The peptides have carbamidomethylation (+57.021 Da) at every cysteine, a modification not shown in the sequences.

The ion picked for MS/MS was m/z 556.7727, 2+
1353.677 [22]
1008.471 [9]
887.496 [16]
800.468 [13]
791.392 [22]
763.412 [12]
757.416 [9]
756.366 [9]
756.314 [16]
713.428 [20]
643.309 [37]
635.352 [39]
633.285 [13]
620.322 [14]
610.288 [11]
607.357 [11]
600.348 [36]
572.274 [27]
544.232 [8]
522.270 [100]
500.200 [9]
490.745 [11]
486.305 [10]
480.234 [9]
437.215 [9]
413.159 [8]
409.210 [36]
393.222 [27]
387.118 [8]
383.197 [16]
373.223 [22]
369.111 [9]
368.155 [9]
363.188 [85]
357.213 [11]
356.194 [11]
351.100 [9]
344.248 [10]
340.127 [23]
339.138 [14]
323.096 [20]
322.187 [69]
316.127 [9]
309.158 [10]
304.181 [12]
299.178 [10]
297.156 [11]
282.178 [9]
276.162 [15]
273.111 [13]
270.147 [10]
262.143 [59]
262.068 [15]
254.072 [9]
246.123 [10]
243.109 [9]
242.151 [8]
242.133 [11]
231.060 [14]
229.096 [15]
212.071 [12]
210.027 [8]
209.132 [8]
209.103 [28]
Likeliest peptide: NGGQLAYFDK (99%)
Modified residues: none
Theoretical neutral mass: 1111.5298 Da
Precursor mass error: +0.9 ppm
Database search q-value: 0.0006
Source protein: Required for respiratory growth protein 1, mitochondrial (RRG1, Q12167)
Organism: Saccharomyces cerevisiae
Precursor neutral mass: 1111.531 Da
Ions assigned:
b3-NH3	212.071
b3	229.096
y2	262.143
b4-H2O	339.138
b4-NH3	340.127
y3	409.210
y9-H2O^2	490.745
y4	572.274
y5	643.309

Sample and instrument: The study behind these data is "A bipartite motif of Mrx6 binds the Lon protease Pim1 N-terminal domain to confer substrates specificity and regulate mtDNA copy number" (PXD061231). Origin (species): Saccharomyces cerevisiae. Sample details: material: mitochondria. Proteins were cut into peptides with trypsin. The experiment used impact II as its mass spectrometer. The peak lists were processed by MaxQuant, which moves fragments of known charge to their 1+ m/z.